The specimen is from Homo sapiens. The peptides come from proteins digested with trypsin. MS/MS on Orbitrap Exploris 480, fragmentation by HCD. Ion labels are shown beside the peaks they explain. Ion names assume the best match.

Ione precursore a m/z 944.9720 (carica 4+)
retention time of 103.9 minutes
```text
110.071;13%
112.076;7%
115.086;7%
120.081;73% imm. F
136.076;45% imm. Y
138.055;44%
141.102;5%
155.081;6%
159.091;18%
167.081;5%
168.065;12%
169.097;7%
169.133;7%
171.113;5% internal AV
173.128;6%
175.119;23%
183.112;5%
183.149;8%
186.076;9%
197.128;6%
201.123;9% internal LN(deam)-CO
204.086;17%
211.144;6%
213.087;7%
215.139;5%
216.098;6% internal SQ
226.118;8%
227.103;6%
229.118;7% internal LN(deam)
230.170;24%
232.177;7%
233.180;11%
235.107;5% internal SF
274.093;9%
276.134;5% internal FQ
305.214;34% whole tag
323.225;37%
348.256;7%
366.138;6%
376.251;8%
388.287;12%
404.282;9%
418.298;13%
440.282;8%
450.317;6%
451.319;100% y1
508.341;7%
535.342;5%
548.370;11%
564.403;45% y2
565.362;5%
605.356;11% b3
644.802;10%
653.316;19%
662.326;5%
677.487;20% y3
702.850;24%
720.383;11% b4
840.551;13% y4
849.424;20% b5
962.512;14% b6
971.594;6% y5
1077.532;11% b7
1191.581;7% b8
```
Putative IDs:
- (tmtpro)-NSVDELN(deam)NNVEAVSQTSSSSFQYMYLLK(tmtpro) - leaning, 80%
- (tmtpro)-NSVDELNN(deam)NVEAVSQTSSSSFQYMYLLK(tmtpro) - doubtful, 10%
Protein match: Fibrinogen beta chain (FGB, P02675); Location: 125-152; Species: Homo sapiens; Observed mass: 3775.859 Da